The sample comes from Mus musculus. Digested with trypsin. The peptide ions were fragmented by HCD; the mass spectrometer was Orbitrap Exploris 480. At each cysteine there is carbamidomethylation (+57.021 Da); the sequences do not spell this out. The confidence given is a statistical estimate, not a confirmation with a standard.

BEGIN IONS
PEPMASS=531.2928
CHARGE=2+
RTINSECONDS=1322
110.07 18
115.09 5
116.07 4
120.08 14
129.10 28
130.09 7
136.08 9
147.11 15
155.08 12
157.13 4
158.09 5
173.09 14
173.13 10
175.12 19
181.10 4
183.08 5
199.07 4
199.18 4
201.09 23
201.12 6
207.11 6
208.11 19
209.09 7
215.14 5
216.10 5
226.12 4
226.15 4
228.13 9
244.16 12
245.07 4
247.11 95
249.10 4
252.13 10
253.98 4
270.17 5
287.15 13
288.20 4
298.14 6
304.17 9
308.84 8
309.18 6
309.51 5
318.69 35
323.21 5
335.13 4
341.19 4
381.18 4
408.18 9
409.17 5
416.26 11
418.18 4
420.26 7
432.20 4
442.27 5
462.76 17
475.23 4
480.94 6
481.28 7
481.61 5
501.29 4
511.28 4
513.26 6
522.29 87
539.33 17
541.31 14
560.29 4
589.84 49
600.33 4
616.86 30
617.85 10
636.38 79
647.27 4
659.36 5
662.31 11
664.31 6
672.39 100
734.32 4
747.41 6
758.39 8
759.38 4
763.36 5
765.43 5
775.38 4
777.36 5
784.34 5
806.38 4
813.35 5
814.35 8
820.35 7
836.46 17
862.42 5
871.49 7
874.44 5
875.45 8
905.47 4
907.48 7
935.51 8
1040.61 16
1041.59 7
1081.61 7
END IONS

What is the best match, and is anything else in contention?
QPAEPPGPLR, probability 0.99

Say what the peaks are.
y1-17 158.09, y1 175.12, b2-18 208.11, b2-17 209.09, b2 226.12, internal PPG 252.13, y5(2+) 270.17, y2 288.20, internal PAE 298.14, y6(2+) 318.69, internal EPPG 381.18, b4-18 408.18, b4-17 409.17, y4 442.27, p-18(2+) 522.29, y5 539.33, y6 636.38, y7-18 747.41, y7 765.43, y8 836.46

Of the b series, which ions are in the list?
b2.